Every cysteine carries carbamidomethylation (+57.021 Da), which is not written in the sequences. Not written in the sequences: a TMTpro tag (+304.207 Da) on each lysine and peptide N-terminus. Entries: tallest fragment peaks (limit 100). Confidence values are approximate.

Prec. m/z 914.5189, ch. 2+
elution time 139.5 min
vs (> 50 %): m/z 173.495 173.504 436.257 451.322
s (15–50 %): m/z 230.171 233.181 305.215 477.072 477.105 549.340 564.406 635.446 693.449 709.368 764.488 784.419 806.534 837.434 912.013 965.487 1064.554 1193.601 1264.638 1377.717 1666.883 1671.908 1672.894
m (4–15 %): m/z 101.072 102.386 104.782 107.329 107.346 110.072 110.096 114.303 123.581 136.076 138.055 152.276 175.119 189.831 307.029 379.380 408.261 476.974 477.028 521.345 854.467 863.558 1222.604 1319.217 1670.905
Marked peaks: 451.32 y1, 564.41 y2, 635.45 y3, 764.49 y4, 863.56 y5, 436.26 b1, 549.34 b2, 709.37 b3, 837.43 b4, 965.49 b5, 1064.55 b6, 1193.60 b7, 1264.64 b8, 1377.72 b9, 408.26 a1, 521.35 a2, 101.07 imm. Q, 305.22 tag ion
Candidate: MICQQVEAIK [99%]
Precursor error: -0.6 ppm | Matched intensity: 48% | Bonds covered: 9 of 9 | Observed mass: 1827.023 Da

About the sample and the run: Species of origin: Mus musculus. Cells lysed in 2% SDS/TCEP buffer with protease and phosphatase inhibitors, boiled, clarified; protein digested and analysed by LC-MS/MS on an Orbitrap Fusion, likely isobaric-labelled multiplexes with peptide fractions. Cleaved with trypsin. Acquisition details: instrument Orbitrap Fusion, fragmentation HCD.